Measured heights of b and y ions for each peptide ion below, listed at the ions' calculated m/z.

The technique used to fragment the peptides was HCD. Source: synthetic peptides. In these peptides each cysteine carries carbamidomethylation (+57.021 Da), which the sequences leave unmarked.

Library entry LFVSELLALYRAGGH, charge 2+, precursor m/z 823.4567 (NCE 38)
> [156.0768,23.7] <y1>
> [213.0982,8.2] <y2>
> [261.1598,100.0] <b2>
> [270.1197,7.7] <y3>
> [341.1568,14.0] <y4>
> [360.2282,9.0] <b3>
> [387.2063,0.8] <y7++>
> [422.7249,1.2] <y8++>
> [447.2602,3.9] <b4>
> [479.2669,2.6] <y9++>
> [497.2579,10.6] <y5>
> [535.8089,1.0] <y10++>
> [576.3028,6.7] <b5>
> [643.8462,0.7] <y12++>
> [660.3212,25.4] <y6>
> [689.3868,4.5] <b6>
> [693.3804,0.5] <y13++>
> [773.4053,29.5] <y7>
> [802.4709,1.6] <b7>
> [844.4424,66.6] <y8>
> [873.5081,0.7] <b8>
> [957.5265,47.6] <y9>
> [1070.6106,27.7] <y10>
> [1199.6531,13.5] <y11>
> [1286.6852,39.8] <y12>
> [1305.7566,1.8] <b11>
> [1385.7535,15.5] <y13>
> [1433.8151,0.6] <b13>
> [1490.8365,1.5] <b14>
> [1532.8220,1.2] <y14>

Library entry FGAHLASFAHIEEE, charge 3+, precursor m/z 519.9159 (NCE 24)
> [148.0604,42.2] <y1>
> [205.0972,1.8] <b2>
> [207.1002,0.4] <b4++>
> [263.6423,2.0] <b5++>
> [276.1343,0.2] <b3>
> [277.1030,3.1] <y2>
> [299.1608,4.5] <b6++>
> [342.6768,2.1] <b7++>
> [406.1456,0.7] <y3>
> [413.1932,7.1] <b4>
> [416.2110,0.6] <b8++>
> [437.7007,0.3] <y7++>
> [451.7296,0.4] <b9++>
> [481.2167,0.2] <y8++>
> [520.2590,34.2] <b10++>
> [526.2772,6.8] <b5>
> [573.2773,0.2] <y10++>
> [576.8011,14.4] <b11++>
> [597.3143,5.0] <b6>
> [641.3224,66.3] <b12++>
> [656.2886,0.7] <y5>
> [677.3253,1.4] <y12++>
> [684.3464,4.9] <b7>
> [705.8361,100.0] <y13++>
> [705.8437,100.0] <b13++>
> [727.3257,3.2] <y6>
> [831.4148,1.4] <b8>
> [874.3941,1.0] <y7>
> [902.4519,7.5] <b9>
> [961.4261,2.5] <y8>
> [1032.4633,1.0] <y9>
> [1039.5109,2.0] <b10>
> [1145.5474,0.3] <y10>
> [1152.5948,0.2] <b11>

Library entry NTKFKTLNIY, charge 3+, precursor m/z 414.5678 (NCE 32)
> [182.0812,100.0] <y1>
> [216.0979,11.2] <b2>
> [295.1652,3.0] <y2>
> [344.1928,1.7] <b3>
> [417.2476,2.6] <b7++>
> [474.2691,4.5] <b8++>
> [491.2613,8.1] <b4>
> [619.3562,3.7] <b5>
> [720.4039,1.9] <b6>
> [833.4880,4.7] <b7>
> [947.5309,5.7] <b8>